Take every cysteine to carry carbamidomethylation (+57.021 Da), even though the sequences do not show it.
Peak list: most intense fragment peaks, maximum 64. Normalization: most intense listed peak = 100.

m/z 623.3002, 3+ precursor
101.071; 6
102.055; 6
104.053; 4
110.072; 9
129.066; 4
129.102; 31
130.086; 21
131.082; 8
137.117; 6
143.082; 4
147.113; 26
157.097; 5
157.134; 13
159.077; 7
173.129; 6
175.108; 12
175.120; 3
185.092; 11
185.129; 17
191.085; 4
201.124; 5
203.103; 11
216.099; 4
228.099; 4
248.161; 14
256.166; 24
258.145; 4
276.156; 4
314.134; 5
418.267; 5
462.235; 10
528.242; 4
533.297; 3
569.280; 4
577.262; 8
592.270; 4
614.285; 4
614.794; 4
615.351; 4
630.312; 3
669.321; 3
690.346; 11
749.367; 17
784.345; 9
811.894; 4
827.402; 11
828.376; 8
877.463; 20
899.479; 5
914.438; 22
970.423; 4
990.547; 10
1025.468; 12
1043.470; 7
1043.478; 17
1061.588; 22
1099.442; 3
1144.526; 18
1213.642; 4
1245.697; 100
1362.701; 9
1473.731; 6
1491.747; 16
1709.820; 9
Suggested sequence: ASSMEMQQEK(+8)AELNQK(+8)
Conf.: 0.65
Observed mass: 1866.879 Da
Interpreted peaks: 1491.747 y12 | 784.345 b14-H2O²⁺ | 1362.701 y11 | 1709.820 y14 | 131.082 a2 | 159.077 b2 | 102.055 imm. E | 1473.731 y12-H2O | 137.117 y1-H2O | 101.071 imm. Q | 228.099 b3-H2O | 104.053 imm. M | 1213.642 y10-H2O | 811.894 y13²⁺

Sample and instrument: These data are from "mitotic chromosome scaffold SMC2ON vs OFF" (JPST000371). Species: Gallus gallus. Experimental condition: material: mitotic chromosome scaffold; silac mix: SMC2 on versus SMC2 off. Proteins were proteolysed with trypsin. Data were collected on LTQ Orbitrap Velos.